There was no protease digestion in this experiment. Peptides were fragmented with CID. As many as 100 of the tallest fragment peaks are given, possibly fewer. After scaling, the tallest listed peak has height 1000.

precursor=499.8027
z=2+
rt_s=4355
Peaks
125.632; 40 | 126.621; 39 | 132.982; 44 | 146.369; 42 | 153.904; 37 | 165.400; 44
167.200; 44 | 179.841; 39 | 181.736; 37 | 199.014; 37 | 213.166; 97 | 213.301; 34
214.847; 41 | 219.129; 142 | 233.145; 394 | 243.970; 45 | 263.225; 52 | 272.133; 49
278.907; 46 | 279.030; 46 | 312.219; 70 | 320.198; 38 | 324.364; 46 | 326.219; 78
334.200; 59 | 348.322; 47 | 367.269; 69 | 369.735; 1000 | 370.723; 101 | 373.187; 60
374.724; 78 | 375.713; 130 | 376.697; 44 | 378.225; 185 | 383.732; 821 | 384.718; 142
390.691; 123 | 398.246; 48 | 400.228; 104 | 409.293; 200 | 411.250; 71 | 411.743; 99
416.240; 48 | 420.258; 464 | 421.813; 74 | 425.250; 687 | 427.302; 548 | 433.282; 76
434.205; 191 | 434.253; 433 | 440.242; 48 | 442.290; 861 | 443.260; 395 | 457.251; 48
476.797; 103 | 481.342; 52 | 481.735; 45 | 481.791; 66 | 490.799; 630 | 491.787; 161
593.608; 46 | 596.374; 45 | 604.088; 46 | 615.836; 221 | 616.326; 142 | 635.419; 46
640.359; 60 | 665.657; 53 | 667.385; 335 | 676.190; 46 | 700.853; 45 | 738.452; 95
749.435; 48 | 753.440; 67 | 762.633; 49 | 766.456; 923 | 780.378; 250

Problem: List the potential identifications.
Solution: DRKGPLVTL (0.99)

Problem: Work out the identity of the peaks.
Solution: 766.456 b_7+, 442.290 y_8++, 383.732 b_7++, 425.250 b_8-H2O++, 490.799 p-H2O++, 434.253 b_8++, 233.145 y_2+, 667.385 b_6+, 400.228 b_3+, 374.724 b_7-H2O++, 433.282 y_8-H2O++, 334.200 b_6++, 272.133 b_2+, 457.251 b_4+, 749.435 b_7-NH3+

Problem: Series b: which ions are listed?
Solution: b2, b3, b4, b6, b7 and b8.

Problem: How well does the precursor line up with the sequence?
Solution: The deviation from the calculated m/z of 499.8033 is -1.2 ppm.

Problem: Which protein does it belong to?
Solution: Mitochondrial mRNA pseudouridine synthase RPUSD3 (RPUSD3, Q6P087), residues 85 to 93.